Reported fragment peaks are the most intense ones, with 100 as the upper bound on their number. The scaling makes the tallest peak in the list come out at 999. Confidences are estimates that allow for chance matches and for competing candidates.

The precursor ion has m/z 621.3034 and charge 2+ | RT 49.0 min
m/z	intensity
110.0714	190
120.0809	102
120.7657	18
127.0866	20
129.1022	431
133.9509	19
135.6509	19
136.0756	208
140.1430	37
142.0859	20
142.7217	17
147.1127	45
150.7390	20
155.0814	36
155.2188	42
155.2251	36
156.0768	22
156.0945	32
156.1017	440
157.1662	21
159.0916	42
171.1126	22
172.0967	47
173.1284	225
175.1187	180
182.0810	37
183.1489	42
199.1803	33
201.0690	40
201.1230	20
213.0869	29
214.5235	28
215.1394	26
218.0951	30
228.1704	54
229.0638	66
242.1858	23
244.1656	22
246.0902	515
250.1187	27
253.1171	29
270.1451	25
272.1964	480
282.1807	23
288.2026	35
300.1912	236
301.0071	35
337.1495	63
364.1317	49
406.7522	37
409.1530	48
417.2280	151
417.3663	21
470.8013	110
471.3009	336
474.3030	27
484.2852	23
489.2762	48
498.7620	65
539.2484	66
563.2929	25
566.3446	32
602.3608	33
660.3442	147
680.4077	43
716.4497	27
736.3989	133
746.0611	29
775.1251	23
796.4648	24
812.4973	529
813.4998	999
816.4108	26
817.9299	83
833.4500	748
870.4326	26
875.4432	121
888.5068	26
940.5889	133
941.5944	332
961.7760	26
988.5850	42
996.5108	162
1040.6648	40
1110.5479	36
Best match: MNYPDFK(+58.01)LR (0.75)
Precursor neutral mass: 1240.592 Da
Assigned peaks: {"175.1187": "y1", "288.2026": "y2", "474.3030": "y3", "736.3989": "y5", "833.4500": "y6", "417.2280": "y6 2+", "996.5108": "y7", "498.7620": "y7 2+", "1110.5479": "y8", "246.0902": "b2", "409.1530": "b3", "229.0638": "b2-NH3", "218.0951": "a2", "120.0809": "imm(F)", "136.0756": "imm(Y)"}

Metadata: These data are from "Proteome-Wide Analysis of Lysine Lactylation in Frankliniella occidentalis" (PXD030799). The sample under study is from Frankliniella sp. BIOUG14947-G11. Sample conditions: material: whole insect; extract: anti-lactyllysine immunoaffinity enrichment. The sample was digested using trypsin. Acquisition details: instrument Q Exactive HF, fragmentation HCD.